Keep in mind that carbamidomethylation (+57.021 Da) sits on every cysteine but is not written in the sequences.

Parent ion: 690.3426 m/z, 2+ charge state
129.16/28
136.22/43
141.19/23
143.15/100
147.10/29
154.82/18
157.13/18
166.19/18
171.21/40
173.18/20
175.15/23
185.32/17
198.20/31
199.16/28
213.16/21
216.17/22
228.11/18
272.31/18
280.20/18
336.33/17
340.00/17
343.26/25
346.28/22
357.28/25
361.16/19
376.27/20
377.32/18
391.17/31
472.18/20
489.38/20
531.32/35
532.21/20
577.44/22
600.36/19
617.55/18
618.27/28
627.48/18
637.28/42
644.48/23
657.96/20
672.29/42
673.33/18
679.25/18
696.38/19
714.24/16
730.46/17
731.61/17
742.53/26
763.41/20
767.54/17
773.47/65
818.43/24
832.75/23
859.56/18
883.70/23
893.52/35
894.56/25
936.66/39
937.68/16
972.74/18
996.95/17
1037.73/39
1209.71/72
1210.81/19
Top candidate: AVGDTYEIVAGER
Chance of being right: 0.99
Modifications: none; Chemical formula: C59H94N16O22; Monoisotopic mass: 1378.6729 Da; Precursor mass error: -1.6 ppm; Matched intensity: 37%; Bond coverage: 9 of 12; Protein: Probable plasmid-partitioning protein ParB (DR_B0002, Q9RZV8); Taxon: Deinococcus radiodurans; Order not fixed by the main ion series: A1-V2, V9-A10, G11-E12
What each peak is:
136.22  Imm-Y
143.15  a2
157.13  y1-H2O
171.21  b2
175.15  y1
228.11  b3
343.26  b4
361.16  y3
531.32  y5
627.48  y6-NH3
644.48  y6
773.47  y7
936.66  y8
937.68  y8+i
1037.73  y9
1209.71  y11
1210.81  y11+i

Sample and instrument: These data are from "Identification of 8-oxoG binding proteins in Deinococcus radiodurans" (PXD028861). The origin of the sample is Deinococcus radiodurans R1 = ATCC 13939 = DSM 20539. Recorded for this sample: strain: R1 (ATCC 13939); material: whole-cell lysate; genotype: wild type; treatment: 8-oxoG-modified RNA bait; medium: TGY; time: harvested at OD600 0.8; extract: RNA affinity pull-down eluate. Cleavage enzyme: trypsin. Fragmentation by HCD. Fragment m/z values are accurate only to about 0.5.